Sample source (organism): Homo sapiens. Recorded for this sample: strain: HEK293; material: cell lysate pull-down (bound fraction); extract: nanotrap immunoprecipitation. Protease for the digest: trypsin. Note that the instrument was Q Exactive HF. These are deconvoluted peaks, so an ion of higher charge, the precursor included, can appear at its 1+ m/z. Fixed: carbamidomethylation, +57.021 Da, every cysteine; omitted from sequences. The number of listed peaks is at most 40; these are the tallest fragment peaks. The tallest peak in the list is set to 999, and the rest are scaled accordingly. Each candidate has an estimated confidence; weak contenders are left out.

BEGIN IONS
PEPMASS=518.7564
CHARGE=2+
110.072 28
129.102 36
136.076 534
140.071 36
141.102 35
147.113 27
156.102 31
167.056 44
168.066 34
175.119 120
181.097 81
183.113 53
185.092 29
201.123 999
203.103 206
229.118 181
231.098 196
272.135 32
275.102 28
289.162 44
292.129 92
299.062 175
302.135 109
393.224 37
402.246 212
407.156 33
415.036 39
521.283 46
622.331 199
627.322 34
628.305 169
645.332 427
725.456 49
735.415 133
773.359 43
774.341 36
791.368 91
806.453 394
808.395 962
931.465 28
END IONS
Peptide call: DIYQDLNR - 99%
Elemental formula: C44H69N13O16
Bond coverage: 5 of 7
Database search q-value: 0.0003
Protein: DNA mismatch repair protein Msh2 (MSH2, P43246)
Location: 236-243
Fragment assignments: y1 175.12; y2 289.16; y3 402.25; y5 645.33; y6 808.40; b2 229.12; y2-NH3 272.14; y5-H2O 627.32; y5-NH3 628.31; y6-NH3 791.37; a2 201.12; int(YQ) 292.13; int(YQD) 407.16; immonium Y 136.08